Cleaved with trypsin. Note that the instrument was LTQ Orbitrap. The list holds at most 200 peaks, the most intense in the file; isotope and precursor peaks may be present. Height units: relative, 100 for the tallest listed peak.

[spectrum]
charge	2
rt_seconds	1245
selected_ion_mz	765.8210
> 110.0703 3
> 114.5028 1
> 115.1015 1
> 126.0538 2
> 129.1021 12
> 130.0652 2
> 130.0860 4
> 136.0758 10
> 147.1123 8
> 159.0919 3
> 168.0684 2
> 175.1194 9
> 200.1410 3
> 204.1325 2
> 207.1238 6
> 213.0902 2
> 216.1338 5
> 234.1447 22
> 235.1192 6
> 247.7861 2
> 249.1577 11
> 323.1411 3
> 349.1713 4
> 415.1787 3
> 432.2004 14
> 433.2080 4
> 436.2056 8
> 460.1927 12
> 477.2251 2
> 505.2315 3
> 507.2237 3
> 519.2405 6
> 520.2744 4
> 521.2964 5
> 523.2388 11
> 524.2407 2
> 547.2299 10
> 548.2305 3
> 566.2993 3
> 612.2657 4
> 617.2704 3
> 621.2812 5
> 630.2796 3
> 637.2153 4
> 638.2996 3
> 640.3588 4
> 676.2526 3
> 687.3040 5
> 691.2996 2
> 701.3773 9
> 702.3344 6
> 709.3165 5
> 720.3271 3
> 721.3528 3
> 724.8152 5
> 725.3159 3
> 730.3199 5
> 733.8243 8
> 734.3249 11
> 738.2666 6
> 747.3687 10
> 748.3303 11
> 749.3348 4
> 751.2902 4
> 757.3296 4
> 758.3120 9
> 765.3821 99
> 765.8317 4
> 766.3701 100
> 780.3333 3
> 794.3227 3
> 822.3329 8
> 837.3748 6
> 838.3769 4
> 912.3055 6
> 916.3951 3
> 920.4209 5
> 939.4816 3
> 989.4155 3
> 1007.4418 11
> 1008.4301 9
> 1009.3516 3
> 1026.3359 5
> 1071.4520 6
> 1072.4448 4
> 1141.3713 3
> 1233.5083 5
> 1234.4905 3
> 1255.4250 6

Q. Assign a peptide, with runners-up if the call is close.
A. [-17.0265]-QNPHSM[+15.9949]GAWSSDSK (0.99)

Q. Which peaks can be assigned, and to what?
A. imm H = 110.0703, y1-H2O = 129.1021, y1-NH3 = 130.0860, y1 = 147.1123, imm W = 159.0919, y2-H2O = 216.1338, y2 = 234.1447, b3 = 323.1411, y3 = 349.1713, a4 = 432.2004, a4 13C = 433.2080, y4 = 436.2056, b4 = 460.1927, y5-H2O = 505.2315, y5 = 523.2388, y5 13C = 524.2407, b5 = 547.2299, b5 13C = 548.2305, b6-H2O = 676.2526, y6-H2O = 691.2996, y6 = 709.3165, prec-CH4SO++ = 733.8243, prec-CH4SO++ 13C = 734.3249, b7 = 751.2902, a8 = 794.3227, b8 = 822.3329, y8 = 837.3748, y8 13C = 838.3769, y9-CH4SO = 920.4209, y10-CH4SO = 1007.4418, y10 = 1071.4520

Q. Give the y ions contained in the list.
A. y1, y2, y3, y4, y5, y6, y8 and y10.

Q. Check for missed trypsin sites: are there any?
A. No missed cleavages.

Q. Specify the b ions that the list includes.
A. b3, b4, b5, b7 and b8.

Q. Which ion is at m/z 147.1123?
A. The annotation at m/z 147.1123 is y1, which stands for the last residue (K), charge 1+.